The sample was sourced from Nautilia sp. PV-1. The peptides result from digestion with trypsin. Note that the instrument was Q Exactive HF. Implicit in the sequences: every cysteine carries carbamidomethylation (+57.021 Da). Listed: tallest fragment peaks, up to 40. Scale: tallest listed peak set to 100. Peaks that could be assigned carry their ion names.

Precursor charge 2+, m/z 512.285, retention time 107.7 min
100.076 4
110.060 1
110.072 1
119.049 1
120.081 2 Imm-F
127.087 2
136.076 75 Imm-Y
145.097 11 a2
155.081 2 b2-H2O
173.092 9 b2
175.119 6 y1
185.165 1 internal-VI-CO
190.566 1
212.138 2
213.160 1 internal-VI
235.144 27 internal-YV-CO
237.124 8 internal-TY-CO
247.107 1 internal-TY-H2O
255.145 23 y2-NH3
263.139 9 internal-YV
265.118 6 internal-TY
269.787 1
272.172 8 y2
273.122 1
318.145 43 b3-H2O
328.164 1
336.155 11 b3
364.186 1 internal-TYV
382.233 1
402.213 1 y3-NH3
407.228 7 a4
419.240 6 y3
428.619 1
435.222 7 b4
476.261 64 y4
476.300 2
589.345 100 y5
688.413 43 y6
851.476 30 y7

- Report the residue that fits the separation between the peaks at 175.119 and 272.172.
  A difference of 97.053 is observed; it matches proline (P), residue mass 97.053.

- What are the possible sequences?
  ATYVIGFPR
Certainty: confident

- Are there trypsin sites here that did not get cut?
  None present.

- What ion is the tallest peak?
  m/z 589.345 is labelled y5, which refers to the last 5 residues (IGFPR), charge 1+.

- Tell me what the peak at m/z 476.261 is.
  The ion observed at m/z 476.261 is y4. It represents the last 4 residues (GFPR), charge 1+.

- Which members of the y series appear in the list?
  y1, y2, y3, y4, y5, y6 and y7.